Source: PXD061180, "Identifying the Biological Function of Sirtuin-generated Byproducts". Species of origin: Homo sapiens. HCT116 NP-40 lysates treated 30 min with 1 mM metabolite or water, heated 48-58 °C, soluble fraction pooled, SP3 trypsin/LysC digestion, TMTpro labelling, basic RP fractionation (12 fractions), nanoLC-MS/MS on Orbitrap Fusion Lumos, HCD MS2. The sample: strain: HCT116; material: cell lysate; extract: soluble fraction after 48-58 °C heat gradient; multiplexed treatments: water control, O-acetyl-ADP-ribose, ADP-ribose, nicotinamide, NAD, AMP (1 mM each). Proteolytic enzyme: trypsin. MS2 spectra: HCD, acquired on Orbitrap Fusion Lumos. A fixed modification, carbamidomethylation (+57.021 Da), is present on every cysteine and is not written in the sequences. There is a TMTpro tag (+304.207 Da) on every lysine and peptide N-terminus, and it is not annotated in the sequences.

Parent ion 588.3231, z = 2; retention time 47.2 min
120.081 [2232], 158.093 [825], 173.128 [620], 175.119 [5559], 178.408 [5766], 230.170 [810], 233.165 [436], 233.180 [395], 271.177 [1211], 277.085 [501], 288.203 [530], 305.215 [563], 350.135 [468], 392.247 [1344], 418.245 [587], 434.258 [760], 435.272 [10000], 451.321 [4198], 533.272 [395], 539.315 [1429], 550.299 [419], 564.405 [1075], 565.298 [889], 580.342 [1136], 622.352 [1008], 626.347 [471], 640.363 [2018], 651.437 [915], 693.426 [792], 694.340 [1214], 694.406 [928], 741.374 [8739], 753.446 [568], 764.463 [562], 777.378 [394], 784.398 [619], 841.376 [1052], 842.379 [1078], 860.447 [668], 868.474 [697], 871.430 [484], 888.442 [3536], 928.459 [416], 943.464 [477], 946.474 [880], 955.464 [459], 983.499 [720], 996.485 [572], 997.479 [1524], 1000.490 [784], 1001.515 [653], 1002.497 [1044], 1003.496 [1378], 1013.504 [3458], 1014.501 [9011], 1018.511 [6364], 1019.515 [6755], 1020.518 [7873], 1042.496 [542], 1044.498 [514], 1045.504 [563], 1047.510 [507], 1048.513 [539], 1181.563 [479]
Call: SFSDFLR (secure, 99%)
Mods: only the fixed ones; Formula: C48[13C]7H83N11[15N]2O15; Theoretical neutral mass: 1174.6307 Da; Intensity explained: 35%; Backbone bonds with an ion: 6 of 6; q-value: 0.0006; Organism: Homo sapiens; Specificity: one end was not made by the enzyme
Labelled peaks:
- y3, 435.27
- b4, 741.37
- y1, 175.12
- b5, 888.44
- imm F, 120.08
- b2, 539.32
- b1, 392.25
- y2-NH3, 271.18
- y1-NH3, 158.09
- a5, 860.45
- y6, 784.40
- y3-NH3, 418.25
- tag ion, 305.22
- y2, 288.20
- b3, 626.35
- internal FSD, 350.14
- y4, 550.30
- y4-NH3, 533.27